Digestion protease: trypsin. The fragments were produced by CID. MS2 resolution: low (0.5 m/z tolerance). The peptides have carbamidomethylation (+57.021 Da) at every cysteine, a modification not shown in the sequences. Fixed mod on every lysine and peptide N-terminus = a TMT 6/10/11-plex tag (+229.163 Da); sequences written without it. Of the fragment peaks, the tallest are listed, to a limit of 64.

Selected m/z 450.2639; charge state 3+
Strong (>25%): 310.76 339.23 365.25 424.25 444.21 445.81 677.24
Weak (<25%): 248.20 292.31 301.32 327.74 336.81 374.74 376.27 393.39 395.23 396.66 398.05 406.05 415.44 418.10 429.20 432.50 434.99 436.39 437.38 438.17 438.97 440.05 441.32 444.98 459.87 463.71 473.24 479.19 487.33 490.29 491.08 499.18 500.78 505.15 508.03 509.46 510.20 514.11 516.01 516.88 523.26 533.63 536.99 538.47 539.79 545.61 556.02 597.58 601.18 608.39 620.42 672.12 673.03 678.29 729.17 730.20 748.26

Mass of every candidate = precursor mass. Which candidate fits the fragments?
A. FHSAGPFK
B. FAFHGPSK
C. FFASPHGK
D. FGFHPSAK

Answer: A
The number of matched b and y ions is 17 for A, 5 for B, 2 for C and 2 for D.

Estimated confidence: very strong
Ions assigned: 301.32 [b3++], 310.76 [y3++], 327.74 [b4-H2O++], 336.81 [b4++], 339.23 [y4++], 365.25 [b5++], 374.74 [y5++], 376.27 [y1], 418.10 [y6++], 444.21 [p-H2O+++], 487.33 [b7++], 514.11 [b2], 523.26 [y2], 601.18 [b3], 620.42 [y3], 672.12 [b4], 673.03 [b4 13C], 677.24 [y4], 678.29 [y4 13C], 729.17 [b5], 730.20 [b5 13C], 748.26 [y5]